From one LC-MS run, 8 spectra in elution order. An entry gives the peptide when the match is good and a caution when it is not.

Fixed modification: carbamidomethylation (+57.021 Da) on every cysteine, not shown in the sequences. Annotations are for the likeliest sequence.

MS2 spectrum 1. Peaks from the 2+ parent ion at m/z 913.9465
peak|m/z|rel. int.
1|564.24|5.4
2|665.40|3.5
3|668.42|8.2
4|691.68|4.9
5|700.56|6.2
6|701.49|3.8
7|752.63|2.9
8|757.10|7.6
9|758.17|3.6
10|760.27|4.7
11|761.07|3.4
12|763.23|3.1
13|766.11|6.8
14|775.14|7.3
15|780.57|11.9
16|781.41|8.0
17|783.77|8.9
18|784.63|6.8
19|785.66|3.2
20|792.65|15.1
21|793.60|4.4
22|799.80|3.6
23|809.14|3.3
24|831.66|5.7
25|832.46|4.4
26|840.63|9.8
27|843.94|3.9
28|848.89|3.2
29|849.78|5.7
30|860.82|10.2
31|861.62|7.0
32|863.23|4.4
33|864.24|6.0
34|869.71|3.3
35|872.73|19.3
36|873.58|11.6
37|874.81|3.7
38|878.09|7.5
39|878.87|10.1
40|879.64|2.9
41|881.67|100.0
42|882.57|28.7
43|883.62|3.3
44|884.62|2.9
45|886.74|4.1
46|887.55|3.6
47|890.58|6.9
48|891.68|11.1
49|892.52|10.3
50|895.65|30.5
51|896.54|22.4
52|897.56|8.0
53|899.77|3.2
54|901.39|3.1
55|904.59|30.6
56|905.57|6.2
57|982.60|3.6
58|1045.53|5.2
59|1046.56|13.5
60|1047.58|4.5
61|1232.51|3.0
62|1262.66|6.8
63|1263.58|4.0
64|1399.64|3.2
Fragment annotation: 564.24 [b5], 665.40 [b6], 780.57 [b7], 792.65 [y14^2], 840.63 [b15^2], 904.59 [p-18^2], 1045.53 [b9], 1046.56 [y9], 1047.58 [y9 isotope], 1262.66 [y11], 1263.58 [y11 isotope], 1399.64 [y12]
Candidate: LEAIHTDHQGEM(ox)TSLK picked at isotope +1
Estimated confidence: near certain
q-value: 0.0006

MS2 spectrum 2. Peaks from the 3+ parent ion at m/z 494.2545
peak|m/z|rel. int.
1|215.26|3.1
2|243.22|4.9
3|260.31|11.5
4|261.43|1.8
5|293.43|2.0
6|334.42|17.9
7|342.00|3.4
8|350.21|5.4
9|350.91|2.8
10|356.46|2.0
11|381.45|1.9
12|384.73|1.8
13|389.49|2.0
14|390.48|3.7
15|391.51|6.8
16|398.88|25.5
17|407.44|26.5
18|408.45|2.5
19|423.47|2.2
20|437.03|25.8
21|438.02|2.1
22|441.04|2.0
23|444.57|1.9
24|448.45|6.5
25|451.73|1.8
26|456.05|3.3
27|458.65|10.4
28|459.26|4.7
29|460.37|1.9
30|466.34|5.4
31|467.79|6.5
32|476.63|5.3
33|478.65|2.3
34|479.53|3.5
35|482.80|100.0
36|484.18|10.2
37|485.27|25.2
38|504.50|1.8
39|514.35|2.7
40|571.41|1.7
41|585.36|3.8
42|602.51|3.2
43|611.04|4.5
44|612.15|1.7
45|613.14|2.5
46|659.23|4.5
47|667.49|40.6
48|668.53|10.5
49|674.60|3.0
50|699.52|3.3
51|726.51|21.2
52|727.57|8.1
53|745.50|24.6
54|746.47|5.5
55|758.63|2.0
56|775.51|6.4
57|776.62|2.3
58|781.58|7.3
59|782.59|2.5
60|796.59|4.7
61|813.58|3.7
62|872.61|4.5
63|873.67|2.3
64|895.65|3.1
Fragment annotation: 260.31 [y2], 334.42 [y5^2], 391.51 [y6^2], 407.44 [b7^2], 423.47 [y3], 448.45 [y7^2], 456.05 [b8^2], 484.18 [y8^2], 514.35 [b4], 585.36 [b5], 611.04 [b10^2], 667.49 [y5], 668.53 [y5 isotope], 699.52 [b6], 781.58 [y6], 782.59 [y6 isotope], 813.58 [b7], 895.65 [y7]
Candidate: KQEQANNPFYIK picked at isotope +1
Estimated confidence: toss-up
Close rivals: KQEQANN(deam)PFYIK (long shot)

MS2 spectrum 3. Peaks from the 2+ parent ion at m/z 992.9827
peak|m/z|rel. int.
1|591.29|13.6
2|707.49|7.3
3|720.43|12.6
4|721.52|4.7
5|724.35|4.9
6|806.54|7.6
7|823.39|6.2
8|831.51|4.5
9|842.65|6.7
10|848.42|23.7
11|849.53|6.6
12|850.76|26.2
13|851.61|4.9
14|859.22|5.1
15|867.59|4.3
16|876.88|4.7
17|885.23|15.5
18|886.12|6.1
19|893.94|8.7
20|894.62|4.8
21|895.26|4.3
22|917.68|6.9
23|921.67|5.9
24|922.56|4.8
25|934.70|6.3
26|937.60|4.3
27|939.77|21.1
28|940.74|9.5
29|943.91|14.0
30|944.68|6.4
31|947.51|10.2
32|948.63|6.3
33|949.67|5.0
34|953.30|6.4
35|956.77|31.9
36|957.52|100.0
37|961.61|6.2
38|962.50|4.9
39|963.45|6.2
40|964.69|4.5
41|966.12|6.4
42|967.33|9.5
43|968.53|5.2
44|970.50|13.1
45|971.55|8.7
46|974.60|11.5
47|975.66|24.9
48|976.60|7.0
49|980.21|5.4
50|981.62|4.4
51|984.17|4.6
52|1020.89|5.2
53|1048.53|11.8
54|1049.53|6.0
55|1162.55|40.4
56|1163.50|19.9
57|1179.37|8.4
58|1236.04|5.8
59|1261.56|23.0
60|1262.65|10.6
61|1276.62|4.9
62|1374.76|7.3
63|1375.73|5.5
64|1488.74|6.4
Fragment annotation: 591.29 [y5], 707.49 [b7-17], 720.43 [y6], 721.52 [y6 isotope], 724.35 [b7], 806.54 [b8-17], 823.39 [b8], 848.42 [y7], 849.53 [y7 isotope], 850.76 [y15^2], 893.94 [y16^2], 937.60 [b9], 947.51 [y8], 948.63 [y8 isotope], 1048.53 [y9], 1049.53 [y9 isotope], 1162.55 [y10], 1163.50 [y10 isotope], 1261.56 [y11], 1262.65 [y11 isotope], 1374.76 [y12], 1375.73 [y12 isotope], 1488.74 [y13]
Candidate: PTSPNNLVNTVQEGETER
Estimated confidence: near certain
Precursor error: +0.5 ppm | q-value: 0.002

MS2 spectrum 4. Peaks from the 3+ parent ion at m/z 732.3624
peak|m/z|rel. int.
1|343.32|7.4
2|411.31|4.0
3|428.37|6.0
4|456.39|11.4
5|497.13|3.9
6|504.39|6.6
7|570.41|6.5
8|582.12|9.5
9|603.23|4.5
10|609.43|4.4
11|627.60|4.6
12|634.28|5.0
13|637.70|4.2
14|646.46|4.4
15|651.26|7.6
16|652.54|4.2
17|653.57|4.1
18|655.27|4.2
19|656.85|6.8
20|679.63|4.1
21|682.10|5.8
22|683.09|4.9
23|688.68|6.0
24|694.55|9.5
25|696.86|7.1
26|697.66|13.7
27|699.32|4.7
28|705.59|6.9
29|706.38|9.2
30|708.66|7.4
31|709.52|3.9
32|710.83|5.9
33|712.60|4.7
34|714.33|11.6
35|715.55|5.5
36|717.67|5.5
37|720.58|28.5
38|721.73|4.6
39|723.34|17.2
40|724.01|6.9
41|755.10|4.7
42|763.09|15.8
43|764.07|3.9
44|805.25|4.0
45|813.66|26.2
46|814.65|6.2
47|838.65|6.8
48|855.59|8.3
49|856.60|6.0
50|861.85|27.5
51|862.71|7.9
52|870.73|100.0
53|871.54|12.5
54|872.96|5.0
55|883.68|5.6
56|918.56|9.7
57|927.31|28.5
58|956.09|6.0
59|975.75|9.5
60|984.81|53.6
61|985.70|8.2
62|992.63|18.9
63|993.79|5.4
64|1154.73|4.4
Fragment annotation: 343.32 [b4], 456.39 [b5], 504.39 [y10^2], 570.41 [b6], 652.54 [y6], 694.55 [y19^3], 705.59 [y7-18], 706.38 [y7-17], 723.34 [y7], 763.09 [y14^2], 813.66 [y15^2], 870.73 [y16^2], 927.31 [y17^2], 975.75 [y18-18^2], 984.81 [y18^2]
Candidate: GGIDINTCNQN(deam)GLNALHLAAK
Estimated confidence: toss-up
Close rivals: GGIDINTCNQNGLN(deam)ALHLAAK (long shot); GGIDINTCN(deam)QNGLNALHLAAK (long shot)

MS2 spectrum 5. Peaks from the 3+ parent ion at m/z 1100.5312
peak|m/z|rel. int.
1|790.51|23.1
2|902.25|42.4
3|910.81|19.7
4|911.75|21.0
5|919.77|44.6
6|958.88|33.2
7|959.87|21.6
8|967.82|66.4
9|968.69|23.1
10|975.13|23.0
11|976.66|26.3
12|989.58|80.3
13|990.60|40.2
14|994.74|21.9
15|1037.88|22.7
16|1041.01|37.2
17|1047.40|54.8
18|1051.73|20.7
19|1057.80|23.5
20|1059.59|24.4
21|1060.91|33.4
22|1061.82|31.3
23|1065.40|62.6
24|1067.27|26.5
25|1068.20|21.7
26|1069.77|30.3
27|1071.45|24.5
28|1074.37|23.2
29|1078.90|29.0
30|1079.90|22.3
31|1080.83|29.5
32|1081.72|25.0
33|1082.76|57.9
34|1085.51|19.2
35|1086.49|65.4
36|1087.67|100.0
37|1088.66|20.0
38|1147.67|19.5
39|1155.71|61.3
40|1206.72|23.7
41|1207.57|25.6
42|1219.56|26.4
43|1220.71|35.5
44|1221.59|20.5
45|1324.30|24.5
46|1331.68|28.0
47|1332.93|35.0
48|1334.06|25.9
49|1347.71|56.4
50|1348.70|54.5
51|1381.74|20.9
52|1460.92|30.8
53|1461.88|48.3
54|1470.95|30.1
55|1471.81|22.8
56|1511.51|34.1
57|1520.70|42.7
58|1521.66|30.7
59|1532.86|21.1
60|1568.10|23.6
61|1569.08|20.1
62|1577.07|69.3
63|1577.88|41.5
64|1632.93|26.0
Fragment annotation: 790.51 [b7], 976.66 [b19^2], 989.58 [y8], 990.60 [y8 isotope], 1041.01 [b20^2], 1047.40 [y19^2], 1206.72 [b11], 1219.56 [y10], 1324.30 [b25-18^2], 1331.68 [y11-17], 1461.88 [y12], 1520.70 [b28^2], 1532.86 [y13]
Candidate: RCSVTSVESTVSSGTQTAIQ(deam)DDPEQFEVIK
Estimated confidence: long shot
Close rivals: RCSVTSVESTVSSGTQTAIQDDPEQ(deam)FEVIK (long shot); RCSVTSVESTVSSGTQ(deam)TAIQDDPEQFEVIK (long shot); RCSVTSVESTVSSGTQTAIQDDPEQFEVIK picked at isotope +1 (long shot)

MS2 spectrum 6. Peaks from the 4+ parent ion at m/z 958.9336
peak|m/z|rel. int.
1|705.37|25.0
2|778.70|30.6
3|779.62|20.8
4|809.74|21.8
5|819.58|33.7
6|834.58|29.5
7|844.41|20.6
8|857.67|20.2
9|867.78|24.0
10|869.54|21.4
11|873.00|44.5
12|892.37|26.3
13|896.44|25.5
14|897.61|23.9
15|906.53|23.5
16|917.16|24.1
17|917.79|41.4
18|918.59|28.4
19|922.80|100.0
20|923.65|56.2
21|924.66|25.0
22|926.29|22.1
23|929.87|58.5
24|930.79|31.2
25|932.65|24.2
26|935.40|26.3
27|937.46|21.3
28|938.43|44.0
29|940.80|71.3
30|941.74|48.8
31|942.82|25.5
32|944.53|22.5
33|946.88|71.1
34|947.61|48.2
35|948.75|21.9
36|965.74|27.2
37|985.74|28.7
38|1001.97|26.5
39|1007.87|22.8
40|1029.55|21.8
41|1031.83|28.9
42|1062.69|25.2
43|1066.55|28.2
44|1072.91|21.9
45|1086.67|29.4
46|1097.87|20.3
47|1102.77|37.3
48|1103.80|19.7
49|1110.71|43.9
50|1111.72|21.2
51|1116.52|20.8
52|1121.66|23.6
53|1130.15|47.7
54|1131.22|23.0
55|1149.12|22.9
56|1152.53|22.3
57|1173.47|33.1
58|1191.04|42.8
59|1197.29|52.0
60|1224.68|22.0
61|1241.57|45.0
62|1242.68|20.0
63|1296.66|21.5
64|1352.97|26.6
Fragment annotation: 705.37 [y6], 834.58 [y7], 947.61 [y8], 948.75 [y8 isotope], 1029.55 [y18^2], 1086.67 [y19^2], 1110.71 [y9], 1111.72 [y9 isotope], 1130.15 [y20^2], 1224.68 [b11-18 or y10-17], 1241.57 [y10], 1352.97 [y24^2]
Candidate: SIQ(deam)YTDAGEYICTASNTIGQDSQSMYLEVQYAPK
Estimated confidence: long shot
Close rivals: SIQYTDAGEYICTASNTIGQ(deam)DSQSMYLEVQYAPK (long shot); SIQYTDAGEYICTASNTIGQDSQSMYLEVQYAPK picked at isotope +1 (long shot); SIQYTDAGEYICTASNTIGQDSQ(deam)SMYLEVQYAPK (long shot)

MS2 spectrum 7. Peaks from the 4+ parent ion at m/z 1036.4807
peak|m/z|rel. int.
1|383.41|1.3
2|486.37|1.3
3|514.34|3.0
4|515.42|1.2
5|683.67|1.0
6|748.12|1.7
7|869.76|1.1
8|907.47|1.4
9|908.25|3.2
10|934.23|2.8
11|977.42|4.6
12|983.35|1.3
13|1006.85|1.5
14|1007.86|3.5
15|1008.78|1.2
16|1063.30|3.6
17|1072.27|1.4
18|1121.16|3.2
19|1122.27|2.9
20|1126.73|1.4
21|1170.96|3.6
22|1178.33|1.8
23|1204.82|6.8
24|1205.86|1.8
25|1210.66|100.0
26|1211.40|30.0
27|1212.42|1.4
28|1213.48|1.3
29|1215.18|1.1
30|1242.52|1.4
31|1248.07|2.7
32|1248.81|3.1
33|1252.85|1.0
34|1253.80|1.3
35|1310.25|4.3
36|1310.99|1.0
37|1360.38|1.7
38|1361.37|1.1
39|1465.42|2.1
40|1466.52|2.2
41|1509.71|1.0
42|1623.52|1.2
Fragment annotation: 1007.86 [y16^2], 1063.30 [y17-18^2], 1121.16 [y28^3], 1170.96 [y19^2], 1210.66 [y31^3], 1310.25 [y21^2]
Candidate: LTWIPGDDNNSPITDYVVQFEEDQFQ(deam)PGVWHDHSR
Estimated confidence: toss-up
Close rivals: LTWIPGDDNNSPITDYVVQFEEDQ(deam)FQPGVWHDHSR (long shot); LTWIPGDDNNSPITDYVVQFEEDQFQPGVWHDHSR(cit) (long shot); LTWIPGDDNNSPITDYVVQFEEDQFQPGVWHDHSR picked at isotope +1 (long shot)

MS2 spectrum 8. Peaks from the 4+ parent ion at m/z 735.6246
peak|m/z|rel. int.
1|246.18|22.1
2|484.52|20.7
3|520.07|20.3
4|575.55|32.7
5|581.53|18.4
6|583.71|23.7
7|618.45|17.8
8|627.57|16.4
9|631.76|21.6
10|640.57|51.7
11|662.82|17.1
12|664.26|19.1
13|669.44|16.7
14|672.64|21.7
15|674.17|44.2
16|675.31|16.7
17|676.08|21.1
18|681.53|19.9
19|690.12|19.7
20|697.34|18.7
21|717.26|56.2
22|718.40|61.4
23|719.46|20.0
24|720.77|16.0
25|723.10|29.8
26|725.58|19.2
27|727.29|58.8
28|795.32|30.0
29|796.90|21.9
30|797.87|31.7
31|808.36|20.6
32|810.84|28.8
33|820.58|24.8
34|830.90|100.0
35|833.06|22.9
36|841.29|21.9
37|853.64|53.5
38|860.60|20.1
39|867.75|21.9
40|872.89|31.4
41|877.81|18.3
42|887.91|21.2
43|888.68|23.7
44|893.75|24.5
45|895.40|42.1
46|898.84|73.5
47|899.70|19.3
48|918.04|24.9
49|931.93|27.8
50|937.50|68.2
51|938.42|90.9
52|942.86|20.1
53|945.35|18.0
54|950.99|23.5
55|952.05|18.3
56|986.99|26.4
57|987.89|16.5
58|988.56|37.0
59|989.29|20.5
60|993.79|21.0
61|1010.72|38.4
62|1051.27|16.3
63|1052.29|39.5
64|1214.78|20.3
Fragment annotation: 246.18 [y2], 484.52 [b8^2], 520.07 [b9^2], 583.71 [b10^2], 618.45 [y5], 640.57 [b11^2], 676.08 [b12^2], 795.32 [y13^2], 796.90 [b14^2], 830.90 [y14^2], 833.06 [y21^3], 853.64 [b15^2], 887.91 [y15^2], 898.84 [b23^3], 918.04 [b16^2], 986.99 [y17^2]
Candidate: KESVAHWEAQIAEIIQ(deam)WVSDEKDAR
Estimated confidence: toss-up
Close rivals: KESVAHWEAQIAEIIQWVSDEKDAR picked at isotope +1 (toss-up)

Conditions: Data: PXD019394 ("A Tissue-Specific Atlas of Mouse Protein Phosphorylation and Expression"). This sample is of Mus musculus origin. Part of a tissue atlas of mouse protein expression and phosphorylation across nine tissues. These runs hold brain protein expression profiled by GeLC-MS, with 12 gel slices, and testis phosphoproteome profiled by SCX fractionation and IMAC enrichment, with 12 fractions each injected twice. Recorded for this sample: run type: fraction series; material: brain; extract: whole proteome, in-gel tryptic digest; fraction: 3. The protease here was trypsin. The spectra come from LTQ Orbitrap, and fragmentation was by CID. Fragments were measured at unit resolution, so match them within 0.5 m/z.